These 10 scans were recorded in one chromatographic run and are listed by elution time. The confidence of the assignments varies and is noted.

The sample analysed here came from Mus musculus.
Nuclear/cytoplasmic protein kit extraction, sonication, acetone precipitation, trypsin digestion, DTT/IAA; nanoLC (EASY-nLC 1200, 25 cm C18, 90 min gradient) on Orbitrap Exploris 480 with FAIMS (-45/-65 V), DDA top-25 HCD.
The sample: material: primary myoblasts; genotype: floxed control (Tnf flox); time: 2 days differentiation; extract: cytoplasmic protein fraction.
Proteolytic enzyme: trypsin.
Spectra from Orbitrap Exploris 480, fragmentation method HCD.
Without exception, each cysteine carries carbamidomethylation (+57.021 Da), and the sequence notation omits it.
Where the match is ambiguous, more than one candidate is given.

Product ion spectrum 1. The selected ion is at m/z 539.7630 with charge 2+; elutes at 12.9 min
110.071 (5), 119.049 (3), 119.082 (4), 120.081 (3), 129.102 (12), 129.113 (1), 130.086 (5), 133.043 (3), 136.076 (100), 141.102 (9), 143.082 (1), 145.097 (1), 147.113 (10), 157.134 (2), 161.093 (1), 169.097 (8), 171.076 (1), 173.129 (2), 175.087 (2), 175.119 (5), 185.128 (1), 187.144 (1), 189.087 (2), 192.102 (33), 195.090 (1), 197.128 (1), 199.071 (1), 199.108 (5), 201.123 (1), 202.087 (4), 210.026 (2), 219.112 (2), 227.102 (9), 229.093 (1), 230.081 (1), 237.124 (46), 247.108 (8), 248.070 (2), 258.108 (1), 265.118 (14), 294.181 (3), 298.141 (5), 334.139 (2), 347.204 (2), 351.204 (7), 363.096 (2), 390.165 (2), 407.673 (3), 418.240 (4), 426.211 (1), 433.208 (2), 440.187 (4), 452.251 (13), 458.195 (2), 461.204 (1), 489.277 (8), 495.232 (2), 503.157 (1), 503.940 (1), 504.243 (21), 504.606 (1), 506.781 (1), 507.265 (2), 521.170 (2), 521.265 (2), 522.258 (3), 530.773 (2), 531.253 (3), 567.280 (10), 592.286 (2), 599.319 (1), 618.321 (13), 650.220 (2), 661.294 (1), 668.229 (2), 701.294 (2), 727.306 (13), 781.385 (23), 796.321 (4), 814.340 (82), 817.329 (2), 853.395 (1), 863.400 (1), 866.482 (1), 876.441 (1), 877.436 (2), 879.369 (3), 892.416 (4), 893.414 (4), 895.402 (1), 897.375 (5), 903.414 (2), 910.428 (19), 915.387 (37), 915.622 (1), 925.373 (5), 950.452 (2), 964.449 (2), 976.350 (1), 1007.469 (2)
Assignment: unassigned
Seems to contain ions of: YTSCDTGFK, charge 2, m/z 539.73; its peaks: y1 147.113, b2 265.118, y2 294.181, y3 351.204, y4 452.251, y5 567.280, y6 727.306, y7 814.340, y8 915.387

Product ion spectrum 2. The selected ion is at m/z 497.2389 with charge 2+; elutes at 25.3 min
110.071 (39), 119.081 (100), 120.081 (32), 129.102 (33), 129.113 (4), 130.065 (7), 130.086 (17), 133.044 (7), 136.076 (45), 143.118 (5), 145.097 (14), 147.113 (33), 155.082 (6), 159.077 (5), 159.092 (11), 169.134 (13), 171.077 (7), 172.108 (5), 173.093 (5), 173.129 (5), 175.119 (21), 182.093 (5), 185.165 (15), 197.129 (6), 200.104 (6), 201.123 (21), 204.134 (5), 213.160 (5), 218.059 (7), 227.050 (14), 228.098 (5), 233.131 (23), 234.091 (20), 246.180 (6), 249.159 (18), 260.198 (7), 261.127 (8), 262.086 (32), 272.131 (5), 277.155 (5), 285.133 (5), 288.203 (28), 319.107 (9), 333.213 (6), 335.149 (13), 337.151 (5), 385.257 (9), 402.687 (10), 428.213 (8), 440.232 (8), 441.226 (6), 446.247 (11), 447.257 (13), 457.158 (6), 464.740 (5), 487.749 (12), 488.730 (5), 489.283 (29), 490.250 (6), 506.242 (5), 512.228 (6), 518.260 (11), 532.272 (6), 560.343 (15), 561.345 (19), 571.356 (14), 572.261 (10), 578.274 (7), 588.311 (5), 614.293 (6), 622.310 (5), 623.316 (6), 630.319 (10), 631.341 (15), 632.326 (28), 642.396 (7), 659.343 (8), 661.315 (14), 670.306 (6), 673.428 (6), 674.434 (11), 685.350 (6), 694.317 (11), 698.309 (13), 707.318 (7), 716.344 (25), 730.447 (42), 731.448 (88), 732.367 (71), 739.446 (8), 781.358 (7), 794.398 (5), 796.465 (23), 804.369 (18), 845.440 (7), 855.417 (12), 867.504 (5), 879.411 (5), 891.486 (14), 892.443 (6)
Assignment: TCTLDDLR [0.70]
Annotated peaks: {"129.113": "imm R", "133.044": "imm C(cam)", "175.119": "y1", "234.091": "a2", "262.086": "b2", "288.203": "y2", "518.260": "y4", "631.341": "y5"}

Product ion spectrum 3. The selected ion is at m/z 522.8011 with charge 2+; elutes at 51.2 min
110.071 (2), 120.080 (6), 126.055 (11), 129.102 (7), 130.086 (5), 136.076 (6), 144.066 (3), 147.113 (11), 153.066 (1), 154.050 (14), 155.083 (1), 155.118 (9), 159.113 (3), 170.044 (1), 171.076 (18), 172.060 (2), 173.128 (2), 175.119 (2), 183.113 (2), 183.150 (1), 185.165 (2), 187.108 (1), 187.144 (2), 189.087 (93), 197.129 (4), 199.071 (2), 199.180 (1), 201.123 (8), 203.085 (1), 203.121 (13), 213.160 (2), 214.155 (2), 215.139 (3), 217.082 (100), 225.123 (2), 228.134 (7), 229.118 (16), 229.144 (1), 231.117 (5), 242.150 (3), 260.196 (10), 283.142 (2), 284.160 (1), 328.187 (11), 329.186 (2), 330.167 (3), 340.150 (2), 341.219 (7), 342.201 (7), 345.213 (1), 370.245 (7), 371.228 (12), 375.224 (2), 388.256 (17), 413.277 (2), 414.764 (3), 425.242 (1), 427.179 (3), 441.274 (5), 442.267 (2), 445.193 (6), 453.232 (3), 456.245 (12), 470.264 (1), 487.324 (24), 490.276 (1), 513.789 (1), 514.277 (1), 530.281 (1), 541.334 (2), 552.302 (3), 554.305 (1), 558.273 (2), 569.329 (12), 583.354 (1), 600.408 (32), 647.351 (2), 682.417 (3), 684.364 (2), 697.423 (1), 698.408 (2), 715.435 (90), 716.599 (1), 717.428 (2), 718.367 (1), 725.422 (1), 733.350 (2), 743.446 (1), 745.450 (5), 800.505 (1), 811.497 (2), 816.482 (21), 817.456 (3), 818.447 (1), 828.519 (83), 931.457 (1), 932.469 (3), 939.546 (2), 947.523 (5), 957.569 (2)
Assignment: SEIDLVQIK [0.99]
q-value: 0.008
Protein's organism: Mus musculus
Order taken from the database: none
Annotated peaks: {"129.102": "y1-H2O", "130.086": "y1-NH3", "147.113": "y1", "185.165": "internal LV-CO", "189.087": "a2", "199.071": "b2-H2O", "201.123": "internal ID-CO", "213.160": "internal LV", "214.155": "internal QI-CO", "217.082": "b2", "228.134": "internal VQ", "229.118": "internal ID", "242.150": "internal QI", "260.196": "y2", "328.187": "internal DLV", "330.167": "b3", "341.219": "internal LVQ", "342.201": "internal IDL", "370.245": "y3-H2O", "371.228": "y3-NH3", "388.256": "y3", "414.764": "y7 2+", "427.179": "b4-H2O", "441.274": "internal IDLV", "445.193": "b4", "456.245": "internal DLVQ", "487.324": "y4", "530.281": "a5", "558.273": "b5", "600.408": "y5", "697.423": "y6-H2O", "698.408": "y6-NH3", "715.435": "y6", "811.497": "y7-NH3", "828.519": "y7", "939.546": "y8-H2O", "957.569": "y8"}

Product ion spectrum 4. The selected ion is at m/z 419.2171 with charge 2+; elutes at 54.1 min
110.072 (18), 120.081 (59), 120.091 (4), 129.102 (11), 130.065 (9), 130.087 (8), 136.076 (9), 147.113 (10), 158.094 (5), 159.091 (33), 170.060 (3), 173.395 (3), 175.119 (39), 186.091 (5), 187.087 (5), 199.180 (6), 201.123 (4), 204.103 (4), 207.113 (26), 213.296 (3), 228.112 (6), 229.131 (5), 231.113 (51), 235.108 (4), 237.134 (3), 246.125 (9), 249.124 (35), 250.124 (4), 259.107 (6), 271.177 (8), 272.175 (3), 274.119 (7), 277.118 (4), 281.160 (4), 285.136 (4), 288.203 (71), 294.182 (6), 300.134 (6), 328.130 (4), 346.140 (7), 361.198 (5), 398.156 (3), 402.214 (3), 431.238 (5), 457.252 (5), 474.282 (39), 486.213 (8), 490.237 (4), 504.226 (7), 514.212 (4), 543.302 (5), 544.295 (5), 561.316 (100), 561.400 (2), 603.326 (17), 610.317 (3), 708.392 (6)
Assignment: no confident match

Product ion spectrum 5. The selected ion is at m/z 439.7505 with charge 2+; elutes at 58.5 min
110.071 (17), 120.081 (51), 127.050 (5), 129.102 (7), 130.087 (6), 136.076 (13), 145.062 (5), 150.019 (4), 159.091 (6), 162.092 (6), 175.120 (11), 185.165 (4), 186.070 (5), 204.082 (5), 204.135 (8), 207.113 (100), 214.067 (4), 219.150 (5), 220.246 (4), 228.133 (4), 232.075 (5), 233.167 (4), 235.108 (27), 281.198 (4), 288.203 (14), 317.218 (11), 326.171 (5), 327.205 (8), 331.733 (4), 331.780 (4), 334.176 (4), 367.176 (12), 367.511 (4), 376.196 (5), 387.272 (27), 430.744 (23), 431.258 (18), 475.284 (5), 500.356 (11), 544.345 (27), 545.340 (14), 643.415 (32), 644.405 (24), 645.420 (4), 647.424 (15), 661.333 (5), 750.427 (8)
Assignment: unidentified

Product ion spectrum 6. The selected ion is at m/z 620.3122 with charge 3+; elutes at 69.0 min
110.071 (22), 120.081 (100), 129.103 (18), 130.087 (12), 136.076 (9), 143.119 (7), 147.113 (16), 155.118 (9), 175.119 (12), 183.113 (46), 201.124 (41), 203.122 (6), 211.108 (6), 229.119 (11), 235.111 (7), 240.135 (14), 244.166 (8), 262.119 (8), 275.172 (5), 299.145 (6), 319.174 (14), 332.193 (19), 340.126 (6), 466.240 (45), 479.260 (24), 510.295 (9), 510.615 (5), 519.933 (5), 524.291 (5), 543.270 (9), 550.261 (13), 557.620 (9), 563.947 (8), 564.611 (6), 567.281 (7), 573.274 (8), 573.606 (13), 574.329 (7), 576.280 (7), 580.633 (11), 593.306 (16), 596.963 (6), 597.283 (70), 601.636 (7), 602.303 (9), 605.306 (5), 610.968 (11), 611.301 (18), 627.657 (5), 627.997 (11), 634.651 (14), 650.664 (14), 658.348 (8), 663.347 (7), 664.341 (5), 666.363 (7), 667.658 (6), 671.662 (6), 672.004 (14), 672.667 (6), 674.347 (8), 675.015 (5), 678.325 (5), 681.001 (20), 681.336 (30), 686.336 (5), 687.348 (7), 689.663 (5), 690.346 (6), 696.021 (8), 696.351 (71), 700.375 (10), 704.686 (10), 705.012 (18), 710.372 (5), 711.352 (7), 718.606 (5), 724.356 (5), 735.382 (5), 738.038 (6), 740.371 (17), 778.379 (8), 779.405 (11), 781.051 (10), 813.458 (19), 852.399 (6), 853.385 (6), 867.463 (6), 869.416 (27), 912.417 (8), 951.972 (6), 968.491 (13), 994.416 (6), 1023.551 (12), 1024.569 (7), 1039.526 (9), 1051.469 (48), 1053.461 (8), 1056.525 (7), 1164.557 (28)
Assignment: SDHPIIDTNGIVMFGSR [0.95]
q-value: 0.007
Protein's organism: Mus musculus
Order taken from the database: S1-H3, P4-I5, T8-I11, G15-S16
Annotated peaks: {"110.071": "imm H", "120.081": "imm F", "175.119": "y1", "299.145": "y5 2+", "319.174": "y3", "340.126": "b3", "466.240": "y4", "550.261": "b5", "597.283": "y5", "663.347": "b6", "696.351": "y6", "778.379": "b7"}

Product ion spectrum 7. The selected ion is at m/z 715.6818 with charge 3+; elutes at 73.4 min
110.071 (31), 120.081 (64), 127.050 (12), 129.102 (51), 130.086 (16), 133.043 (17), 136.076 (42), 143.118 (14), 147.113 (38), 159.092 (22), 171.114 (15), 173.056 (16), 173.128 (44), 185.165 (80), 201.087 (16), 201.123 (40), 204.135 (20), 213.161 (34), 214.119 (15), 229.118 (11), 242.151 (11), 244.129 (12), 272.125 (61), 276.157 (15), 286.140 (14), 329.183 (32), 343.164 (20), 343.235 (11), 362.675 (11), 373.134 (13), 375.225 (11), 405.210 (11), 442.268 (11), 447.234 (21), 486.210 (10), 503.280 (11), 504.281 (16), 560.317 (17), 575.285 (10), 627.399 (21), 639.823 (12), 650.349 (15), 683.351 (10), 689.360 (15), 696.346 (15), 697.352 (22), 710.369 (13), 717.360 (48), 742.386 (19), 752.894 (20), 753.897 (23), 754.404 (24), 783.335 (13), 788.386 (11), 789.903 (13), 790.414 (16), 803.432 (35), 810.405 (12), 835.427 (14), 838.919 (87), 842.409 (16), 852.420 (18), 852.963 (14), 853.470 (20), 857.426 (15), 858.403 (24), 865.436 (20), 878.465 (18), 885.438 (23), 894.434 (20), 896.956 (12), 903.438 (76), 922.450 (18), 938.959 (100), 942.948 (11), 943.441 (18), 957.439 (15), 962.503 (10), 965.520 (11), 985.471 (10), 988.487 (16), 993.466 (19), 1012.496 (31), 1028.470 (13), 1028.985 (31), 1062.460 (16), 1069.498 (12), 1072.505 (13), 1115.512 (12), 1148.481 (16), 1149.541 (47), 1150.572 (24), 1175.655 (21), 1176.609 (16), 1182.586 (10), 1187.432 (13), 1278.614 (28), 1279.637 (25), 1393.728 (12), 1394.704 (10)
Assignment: not identified

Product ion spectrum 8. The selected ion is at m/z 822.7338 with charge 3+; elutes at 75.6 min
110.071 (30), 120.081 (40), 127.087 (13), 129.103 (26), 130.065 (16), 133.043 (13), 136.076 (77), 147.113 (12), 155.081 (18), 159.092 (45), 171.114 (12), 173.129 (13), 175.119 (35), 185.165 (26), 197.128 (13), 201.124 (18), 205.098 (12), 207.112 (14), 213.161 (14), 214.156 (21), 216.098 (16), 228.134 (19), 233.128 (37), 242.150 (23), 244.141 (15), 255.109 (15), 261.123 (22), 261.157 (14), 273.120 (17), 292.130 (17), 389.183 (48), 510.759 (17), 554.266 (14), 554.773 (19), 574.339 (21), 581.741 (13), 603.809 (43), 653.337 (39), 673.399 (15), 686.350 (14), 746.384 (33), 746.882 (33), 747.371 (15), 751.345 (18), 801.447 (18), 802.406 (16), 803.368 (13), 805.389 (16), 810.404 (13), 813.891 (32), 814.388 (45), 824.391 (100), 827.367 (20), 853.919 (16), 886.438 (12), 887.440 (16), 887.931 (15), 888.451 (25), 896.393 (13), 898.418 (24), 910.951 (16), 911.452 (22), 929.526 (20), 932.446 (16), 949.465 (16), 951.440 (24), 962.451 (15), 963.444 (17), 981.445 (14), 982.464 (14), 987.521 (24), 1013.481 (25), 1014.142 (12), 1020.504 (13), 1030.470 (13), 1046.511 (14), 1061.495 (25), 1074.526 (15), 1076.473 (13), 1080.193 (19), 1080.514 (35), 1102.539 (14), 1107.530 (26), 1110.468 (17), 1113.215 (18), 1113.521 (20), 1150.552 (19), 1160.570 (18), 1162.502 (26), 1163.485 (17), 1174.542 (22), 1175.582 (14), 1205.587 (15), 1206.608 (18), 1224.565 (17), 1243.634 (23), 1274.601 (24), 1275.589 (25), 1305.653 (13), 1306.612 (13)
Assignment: no reliable match

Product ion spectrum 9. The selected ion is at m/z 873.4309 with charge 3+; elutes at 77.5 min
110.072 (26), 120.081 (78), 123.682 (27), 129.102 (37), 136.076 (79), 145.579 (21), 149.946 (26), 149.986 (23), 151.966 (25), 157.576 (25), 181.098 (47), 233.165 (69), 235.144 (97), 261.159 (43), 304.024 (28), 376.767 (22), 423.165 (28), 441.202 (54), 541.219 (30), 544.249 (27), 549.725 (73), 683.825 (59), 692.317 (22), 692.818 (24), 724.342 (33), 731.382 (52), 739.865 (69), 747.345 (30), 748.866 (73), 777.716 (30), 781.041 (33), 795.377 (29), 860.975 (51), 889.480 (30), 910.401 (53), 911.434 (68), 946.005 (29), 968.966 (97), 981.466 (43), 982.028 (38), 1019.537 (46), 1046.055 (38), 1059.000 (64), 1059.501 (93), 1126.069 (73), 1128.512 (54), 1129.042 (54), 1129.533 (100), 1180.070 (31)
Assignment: unassigned

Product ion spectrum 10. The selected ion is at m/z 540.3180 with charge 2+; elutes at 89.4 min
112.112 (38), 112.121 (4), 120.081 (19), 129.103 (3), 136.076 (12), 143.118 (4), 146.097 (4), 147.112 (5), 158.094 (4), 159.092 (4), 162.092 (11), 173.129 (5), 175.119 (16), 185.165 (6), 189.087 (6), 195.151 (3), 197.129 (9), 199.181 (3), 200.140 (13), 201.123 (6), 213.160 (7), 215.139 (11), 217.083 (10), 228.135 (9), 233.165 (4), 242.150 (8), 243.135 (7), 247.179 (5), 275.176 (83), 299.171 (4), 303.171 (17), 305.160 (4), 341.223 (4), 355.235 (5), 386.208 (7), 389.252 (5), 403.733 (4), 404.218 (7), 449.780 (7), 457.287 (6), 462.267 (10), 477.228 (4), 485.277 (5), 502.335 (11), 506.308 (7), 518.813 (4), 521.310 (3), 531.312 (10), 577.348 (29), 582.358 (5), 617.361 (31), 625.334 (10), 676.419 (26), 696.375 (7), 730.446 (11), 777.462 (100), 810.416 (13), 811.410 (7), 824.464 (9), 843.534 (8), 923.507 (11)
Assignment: no reliable match